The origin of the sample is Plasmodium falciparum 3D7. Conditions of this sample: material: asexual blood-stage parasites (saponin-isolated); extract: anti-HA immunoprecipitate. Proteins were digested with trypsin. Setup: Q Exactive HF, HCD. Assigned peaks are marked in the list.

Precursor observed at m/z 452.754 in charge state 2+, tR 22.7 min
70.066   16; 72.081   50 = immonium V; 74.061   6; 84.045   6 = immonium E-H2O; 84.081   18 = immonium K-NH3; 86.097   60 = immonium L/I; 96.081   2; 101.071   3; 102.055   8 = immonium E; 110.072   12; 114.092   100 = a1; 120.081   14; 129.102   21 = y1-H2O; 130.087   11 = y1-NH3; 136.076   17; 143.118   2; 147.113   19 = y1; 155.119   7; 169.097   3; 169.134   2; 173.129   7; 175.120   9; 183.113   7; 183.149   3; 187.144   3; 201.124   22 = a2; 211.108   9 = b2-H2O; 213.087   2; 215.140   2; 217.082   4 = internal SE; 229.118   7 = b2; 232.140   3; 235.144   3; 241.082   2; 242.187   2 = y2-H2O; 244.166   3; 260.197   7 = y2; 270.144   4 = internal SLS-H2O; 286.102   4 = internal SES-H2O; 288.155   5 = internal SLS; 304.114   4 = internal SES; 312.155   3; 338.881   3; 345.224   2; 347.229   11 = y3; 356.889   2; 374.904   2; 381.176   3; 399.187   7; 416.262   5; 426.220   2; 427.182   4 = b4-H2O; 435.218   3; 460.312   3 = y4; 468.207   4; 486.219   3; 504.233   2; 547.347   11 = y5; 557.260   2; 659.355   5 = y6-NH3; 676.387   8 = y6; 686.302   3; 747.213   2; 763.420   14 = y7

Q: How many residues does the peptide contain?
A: The peptide is 8 residues long.

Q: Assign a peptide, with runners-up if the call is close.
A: (ac)-VSESLSLK 90%

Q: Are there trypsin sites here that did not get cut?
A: None present.

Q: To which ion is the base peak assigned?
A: Ion: a1. m/z: 114.092. Corresponds to the first residue (V), charge 1+, minus CO.